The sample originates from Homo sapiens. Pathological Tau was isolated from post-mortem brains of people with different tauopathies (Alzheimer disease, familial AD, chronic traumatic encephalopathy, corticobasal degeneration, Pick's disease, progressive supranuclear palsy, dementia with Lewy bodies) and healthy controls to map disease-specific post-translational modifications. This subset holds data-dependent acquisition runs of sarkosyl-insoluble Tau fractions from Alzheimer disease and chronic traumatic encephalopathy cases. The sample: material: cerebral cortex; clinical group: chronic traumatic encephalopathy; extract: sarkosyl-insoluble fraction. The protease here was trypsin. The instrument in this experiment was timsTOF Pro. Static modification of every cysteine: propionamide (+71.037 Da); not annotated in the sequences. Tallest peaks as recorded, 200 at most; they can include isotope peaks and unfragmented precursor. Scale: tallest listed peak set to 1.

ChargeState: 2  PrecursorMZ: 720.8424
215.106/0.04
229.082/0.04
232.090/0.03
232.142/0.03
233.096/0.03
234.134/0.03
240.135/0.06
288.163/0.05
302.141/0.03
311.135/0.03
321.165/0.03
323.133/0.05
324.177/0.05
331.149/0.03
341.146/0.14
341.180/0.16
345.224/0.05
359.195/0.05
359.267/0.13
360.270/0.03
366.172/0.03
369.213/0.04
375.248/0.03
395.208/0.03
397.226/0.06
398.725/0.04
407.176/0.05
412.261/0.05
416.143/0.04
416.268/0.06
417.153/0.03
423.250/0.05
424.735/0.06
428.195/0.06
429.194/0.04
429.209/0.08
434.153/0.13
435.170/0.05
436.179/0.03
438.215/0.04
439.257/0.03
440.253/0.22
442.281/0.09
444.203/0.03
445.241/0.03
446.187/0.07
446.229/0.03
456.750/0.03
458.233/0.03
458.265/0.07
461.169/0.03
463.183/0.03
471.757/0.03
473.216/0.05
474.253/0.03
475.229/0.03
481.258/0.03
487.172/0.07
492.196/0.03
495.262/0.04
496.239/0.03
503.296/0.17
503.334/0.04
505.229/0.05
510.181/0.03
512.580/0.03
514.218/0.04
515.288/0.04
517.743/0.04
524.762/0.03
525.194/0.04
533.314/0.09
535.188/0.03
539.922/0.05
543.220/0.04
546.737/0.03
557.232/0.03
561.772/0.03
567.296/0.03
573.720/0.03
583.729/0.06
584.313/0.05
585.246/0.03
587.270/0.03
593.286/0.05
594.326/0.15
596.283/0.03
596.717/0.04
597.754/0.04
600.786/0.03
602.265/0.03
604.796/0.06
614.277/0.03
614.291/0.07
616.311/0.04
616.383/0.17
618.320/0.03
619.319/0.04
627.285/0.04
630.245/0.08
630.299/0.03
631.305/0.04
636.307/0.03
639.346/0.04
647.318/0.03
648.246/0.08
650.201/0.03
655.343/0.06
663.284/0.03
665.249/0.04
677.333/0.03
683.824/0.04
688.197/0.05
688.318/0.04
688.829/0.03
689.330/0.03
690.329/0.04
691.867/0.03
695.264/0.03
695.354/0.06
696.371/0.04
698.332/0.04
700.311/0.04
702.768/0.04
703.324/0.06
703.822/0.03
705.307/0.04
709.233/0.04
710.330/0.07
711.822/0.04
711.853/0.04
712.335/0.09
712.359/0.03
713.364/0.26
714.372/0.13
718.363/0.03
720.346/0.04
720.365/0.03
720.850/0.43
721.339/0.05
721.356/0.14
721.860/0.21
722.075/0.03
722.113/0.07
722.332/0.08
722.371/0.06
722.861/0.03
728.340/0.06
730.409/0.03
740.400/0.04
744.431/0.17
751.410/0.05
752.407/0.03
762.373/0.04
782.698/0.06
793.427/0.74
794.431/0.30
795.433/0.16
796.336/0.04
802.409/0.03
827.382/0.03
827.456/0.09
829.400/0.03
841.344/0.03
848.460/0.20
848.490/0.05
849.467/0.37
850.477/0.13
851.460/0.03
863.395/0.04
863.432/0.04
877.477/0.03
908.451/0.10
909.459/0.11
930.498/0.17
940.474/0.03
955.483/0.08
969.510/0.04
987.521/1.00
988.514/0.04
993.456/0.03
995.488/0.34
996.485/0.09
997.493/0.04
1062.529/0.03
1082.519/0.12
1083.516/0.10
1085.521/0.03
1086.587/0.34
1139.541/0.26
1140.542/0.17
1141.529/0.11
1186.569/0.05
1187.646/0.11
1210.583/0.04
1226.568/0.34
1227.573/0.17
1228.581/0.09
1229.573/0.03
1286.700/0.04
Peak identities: 359.267 = y3 | 533.314 = y4 | 696.371 = y5 | 793.427 = y6 | 908.451 = y7 | 995.488 = y8 | 1082.519 = y9 | 1139.541 = y10 | 1226.568 = y11 | 215.106 = b2 | 446.187 = b5 | 648.246 = b7 | 604.796 = y11-H2O^2 | 341.146 = b4-H2O | 630.245 = b7-H2O | 711.822 = p-H2O^2 | 712.335 = p-NH3^2 | 435.170 = internal PYC | 463.183 = internal SDPY | 647.318 = internal PYCLV | 360.270 = y3 isotope | 794.431 = y6 isotope | 795.433 = y6 2nd isotope | 909.459 = y7 isotope | 996.485 = y8 isotope | 997.493 = y8 2nd isotope | 1083.516 = y9 isotope | 1140.542 = y10 isotope | 1227.573 = y11 isotope | 1228.581 = y11 2nd isotope
Suggested sequence: DVSGSSDPYCLVK (prob. 0.99)
Chemical formula: C61H97N15O23S
Monoisotopic mass: 1439.6602 Da
Precursor error: +6.9 ppm
Matched intensity: 27%
Backbone bonds with an ion: 9 of 12
Protein: RasGAP-activating-like protein 1 (RASAL1, O95294)
Location: 21-33
Taxon: Homo sapiens
Neutral mass: 1439.670 Da